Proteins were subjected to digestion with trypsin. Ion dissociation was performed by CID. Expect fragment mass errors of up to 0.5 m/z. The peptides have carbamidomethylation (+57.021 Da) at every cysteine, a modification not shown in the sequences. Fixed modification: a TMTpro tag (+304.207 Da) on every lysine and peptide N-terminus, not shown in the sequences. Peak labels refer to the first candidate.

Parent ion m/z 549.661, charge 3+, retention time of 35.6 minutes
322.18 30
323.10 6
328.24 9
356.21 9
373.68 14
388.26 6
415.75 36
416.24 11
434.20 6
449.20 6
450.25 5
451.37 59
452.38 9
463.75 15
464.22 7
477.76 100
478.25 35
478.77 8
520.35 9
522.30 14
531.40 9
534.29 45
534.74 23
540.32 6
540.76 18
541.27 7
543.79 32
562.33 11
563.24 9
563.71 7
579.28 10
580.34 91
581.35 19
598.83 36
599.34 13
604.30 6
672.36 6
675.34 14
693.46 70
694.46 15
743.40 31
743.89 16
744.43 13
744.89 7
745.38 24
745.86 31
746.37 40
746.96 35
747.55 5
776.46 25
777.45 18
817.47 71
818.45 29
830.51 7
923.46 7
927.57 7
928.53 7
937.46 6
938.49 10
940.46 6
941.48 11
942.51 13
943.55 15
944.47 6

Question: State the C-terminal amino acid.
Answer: K (lysine).

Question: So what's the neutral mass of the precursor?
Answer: 1645.961 Da, obtained as 3 × (m/z − 1.00728).

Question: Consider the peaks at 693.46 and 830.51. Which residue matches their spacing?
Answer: Observed 137.05, residue mass 137.06, matched to histidine (H).

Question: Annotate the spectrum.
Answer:
b(5)++	373.68
y(4)++	415.75
y(1)	451.37
y(1) iso1	452.38
b(7)++	477.76
y(7)++	522.30
b(8)++	534.29
precursor-H2O+++	543.79
y(2)-H2O	562.33
y(2)	580.34
y(2) iso1	581.35
b(9)++	598.83
b(3)	604.30
b(4) or y(3)-H2O	675.34
y(3)	693.46
y(3) iso1	694.46
b(5)	746.37
b(6)	817.47
b(6) iso1	818.45
y(4)	830.51

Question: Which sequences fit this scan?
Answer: EVAAAAHLEK (firm)